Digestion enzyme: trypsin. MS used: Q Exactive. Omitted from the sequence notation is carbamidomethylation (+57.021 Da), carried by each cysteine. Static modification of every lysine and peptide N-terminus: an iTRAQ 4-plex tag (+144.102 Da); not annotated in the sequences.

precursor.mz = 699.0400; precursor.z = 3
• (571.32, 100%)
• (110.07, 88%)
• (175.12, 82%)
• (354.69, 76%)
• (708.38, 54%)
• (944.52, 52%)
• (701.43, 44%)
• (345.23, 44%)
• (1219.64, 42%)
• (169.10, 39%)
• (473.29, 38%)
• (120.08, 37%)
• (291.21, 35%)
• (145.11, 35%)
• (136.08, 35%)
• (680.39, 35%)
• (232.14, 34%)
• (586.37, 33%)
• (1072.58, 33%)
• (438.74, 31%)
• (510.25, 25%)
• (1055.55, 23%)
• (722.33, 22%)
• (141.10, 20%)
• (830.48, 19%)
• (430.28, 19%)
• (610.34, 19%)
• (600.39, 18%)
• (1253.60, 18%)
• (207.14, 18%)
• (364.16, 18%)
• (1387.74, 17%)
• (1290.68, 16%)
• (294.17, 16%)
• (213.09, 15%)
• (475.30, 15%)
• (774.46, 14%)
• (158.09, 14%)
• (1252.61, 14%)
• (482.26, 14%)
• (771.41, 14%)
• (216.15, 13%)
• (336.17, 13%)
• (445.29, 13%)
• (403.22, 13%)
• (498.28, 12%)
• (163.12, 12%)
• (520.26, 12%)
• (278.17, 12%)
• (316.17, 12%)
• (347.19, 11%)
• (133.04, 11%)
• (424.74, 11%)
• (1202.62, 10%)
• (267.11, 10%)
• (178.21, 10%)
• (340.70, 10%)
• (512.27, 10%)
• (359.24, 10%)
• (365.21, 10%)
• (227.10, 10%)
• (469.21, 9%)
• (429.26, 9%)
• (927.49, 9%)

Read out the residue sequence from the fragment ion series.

Precursor (3+) at m/z 699.0400: neutral mass 2094.098 Da.

y ions, from the C-terminus, starting at water plus a proton (19.018):
y1 175.12: +156.10 = R
y3 359.24: +184.12 = possibly A + L/I (order not shown)
y4 430.28: +71.04 = A
y6 600.39: +170.11 = possibly A + V, or G + L/I (order not shown)
y7 701.43: +101.04 = T
y8 830.48: +129.05 = E
y9 944.52: +114.04 = N
y10 1072.58: +128.06 = Q
y11 1219.64: +147.06 = F
y12 1290.68: +71.04 = A
y13 1387.74: +97.06 = P
Step from the last y ion to MH+: 707.37 = an open gap

b ladder, starting at 1.007 for a proton, read from the N-terminus:
b1 232.14: +231.13 = S with the terminal +144.10
b2 345.23: +113.09 = L/I
b4 571.32: +226.09 = possibly E + P (order not shown)
b5 708.38: +137.06 = H

Sequence with mass gaps: SL[gap 226.09]HPAFQNET[gap 170.11]A[gap 184.12]R. L = Leu or Ile.

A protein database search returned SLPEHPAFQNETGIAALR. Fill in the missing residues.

226.09: PE, 226.095 by calculation
170.11: GI, 170.106 by calculation
184.12: AL, 184.121 by calculation
Calculated mass 2094.098 Da; observed 2094.098 Da.

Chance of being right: 0.99
Interpreted peaks: y1 (175.12); y3 (359.24); y4 (430.28); y6 (600.39); y7 (701.43); y8 (830.48); y9 (944.52); y10 (1072.58); y11 (1219.64); y12 (1290.68); y13 (1387.74); b1 (232.14); b2 (345.23); b4 (571.32); b5 (708.38); b5^2+ (354.69); b6^2+ (403.22); b7^2+ (438.74); b8^2+ (512.27); y1-NH3 (158.09); y9-NH3 (927.49); y10-NH3 (1055.55); y11-NH3 (1202.62); a5 (680.39); internal PA-CO (141.10); internal PA (169.10); internal PE (227.10); internal EH (267.11); internal PAF (316.17); internal PEH (364.16); imm(H) (110.07); imm(F) (120.08); tag ion (145.11)